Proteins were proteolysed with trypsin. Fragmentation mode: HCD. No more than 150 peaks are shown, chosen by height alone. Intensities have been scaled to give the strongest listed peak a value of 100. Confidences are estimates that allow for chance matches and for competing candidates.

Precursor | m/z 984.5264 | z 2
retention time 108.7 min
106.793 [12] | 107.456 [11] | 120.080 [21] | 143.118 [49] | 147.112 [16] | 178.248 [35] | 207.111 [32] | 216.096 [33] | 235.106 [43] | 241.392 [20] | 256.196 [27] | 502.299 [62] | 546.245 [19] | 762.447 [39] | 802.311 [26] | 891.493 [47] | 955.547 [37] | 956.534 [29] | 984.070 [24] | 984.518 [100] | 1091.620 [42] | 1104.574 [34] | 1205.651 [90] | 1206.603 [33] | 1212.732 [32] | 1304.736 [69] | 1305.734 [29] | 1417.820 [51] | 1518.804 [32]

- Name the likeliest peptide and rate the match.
  #1 SFSQTLVNSLEFLNIQK | near certain

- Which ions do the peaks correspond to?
  120.08 Imm-F, 147.11 y1, 207.11 a2, 216.10 int(SQ), 235.11 b2, 502.30 y4, 762.45 y6, 891.49 y7, 1091.62 y9, 1205.65 y10, 1206.60 b11, 1304.74 y11, 1305.73 y11 M+1, 1417.82 y12